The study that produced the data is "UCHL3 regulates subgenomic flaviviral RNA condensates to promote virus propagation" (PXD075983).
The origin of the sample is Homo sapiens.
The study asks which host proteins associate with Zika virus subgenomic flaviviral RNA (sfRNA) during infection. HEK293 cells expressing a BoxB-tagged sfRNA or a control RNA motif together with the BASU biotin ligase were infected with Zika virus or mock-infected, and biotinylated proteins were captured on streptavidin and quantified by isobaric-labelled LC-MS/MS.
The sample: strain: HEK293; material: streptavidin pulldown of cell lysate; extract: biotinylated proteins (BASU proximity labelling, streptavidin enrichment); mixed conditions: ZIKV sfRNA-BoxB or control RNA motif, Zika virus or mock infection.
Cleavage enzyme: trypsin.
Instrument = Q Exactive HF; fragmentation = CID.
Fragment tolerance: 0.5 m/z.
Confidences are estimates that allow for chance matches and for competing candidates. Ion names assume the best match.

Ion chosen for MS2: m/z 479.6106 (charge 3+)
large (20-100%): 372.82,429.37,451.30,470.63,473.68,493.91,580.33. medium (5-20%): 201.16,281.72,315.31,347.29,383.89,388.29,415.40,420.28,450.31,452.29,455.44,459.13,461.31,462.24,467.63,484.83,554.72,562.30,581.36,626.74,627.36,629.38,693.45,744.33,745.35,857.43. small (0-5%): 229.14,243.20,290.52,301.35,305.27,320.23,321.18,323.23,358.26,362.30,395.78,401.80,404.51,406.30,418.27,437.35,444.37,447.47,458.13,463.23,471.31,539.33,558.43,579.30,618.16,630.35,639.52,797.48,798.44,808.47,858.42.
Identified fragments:
451.30 → y1
580.33 → y2
693.45 → y3
347.29 → y3^2+
808.47 → y4
461.31 → y5^2+
558.43 → y7^2+
626.74 → y8^2+
459.13 → b4
629.38 → b6
744.33 → b7
372.82 → b7^2+
857.43 → b8
429.37 → b8^2+
493.91 → b9^2+
562.30 → y2-H2O
473.68 → p-H2O^3+
452.29 → y1 isotope
581.36 → y2 isotope
630.35 → b6 isotope
745.35 → b7 isotope
858.42 → b8 isotope
Best match: ALHHGIDLEK[TMTpro]
Est. probability: 99%
Also possible: none in contention
Mods: a TMTpro tag on K10; Molecular formula: C58[13C]7H106N16[15N]2O18; Monoisotopic mass: 1435.8108 Da; Precursor error: -0.6 ppm; Protein match: Aspartate--tRNA ligase, cytoplasmic (DARS1, P14868); Protein positions: 442-451; Organism: Homo sapiens; Measured neutral mass: 1435.810 Da; Order taken from the database: A1-L2